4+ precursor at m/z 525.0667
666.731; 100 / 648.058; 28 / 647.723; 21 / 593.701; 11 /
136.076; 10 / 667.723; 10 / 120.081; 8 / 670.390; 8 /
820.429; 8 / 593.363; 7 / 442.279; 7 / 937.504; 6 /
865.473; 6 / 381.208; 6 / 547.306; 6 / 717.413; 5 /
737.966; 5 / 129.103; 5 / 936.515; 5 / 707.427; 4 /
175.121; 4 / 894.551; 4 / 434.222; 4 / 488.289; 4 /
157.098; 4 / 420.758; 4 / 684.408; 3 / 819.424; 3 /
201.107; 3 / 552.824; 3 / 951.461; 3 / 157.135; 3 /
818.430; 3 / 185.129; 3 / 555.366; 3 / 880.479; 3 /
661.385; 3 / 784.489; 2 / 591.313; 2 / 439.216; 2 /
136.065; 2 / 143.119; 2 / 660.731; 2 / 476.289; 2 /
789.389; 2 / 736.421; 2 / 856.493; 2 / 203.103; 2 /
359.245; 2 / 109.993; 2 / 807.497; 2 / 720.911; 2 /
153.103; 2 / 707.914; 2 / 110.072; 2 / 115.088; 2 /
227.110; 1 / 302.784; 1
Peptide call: VGYFRPITLRPLPVEAIR (prob. 99%)
PTMs: none; Monoisotopic mass: 2096.2259 Da; Share of listed intensity explained: 63%; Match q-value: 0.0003; Protein: 2-oxoglutarate ferredoxin oxidoreductase subunit alpha (SAMN02745219_02100, A0A1M6HUB1)
Fragment ions: {"y1": 175.121, "y3": 359.245, "y4": 488.289, "y6": 684.408, "y8": 894.551, "y13++": 737.966, "y15+++": 593.363, "y16+++": 647.723, "y17+++": 666.731, "b2": 157.098, "b12++": 707.427, "y14-NH3++": 807.497, "a2": 129.103, "int. AI-CO": 157.135, "int. AI": 185.129, "imm. F": 120.081, "imm. Y": 136.076, "y15+++ iso1": 593.701, "y16+++ iso1": 648.058}
Probably co-isolated: LGYGILGMAR, charge 2, m/z 525.80; its peaks: y4 434.222, y5 547.306, y7 717.413, y8 880.479, y9 937.504

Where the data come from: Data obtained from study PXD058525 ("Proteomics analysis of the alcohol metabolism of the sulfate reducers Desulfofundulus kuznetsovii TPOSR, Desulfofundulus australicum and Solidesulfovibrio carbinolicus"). Sample conditions: material: cells; genotype: wild type; treatment: electron donor: methanol; dose: 20 mM; medium: sulfate basal medium with cobalt and vitamin B12; time: mid-exponential phase. Cleaved with trypsin. The measurements used Orbitrap Exploris 480 as the mass spectrometer and HCD for fragmentation.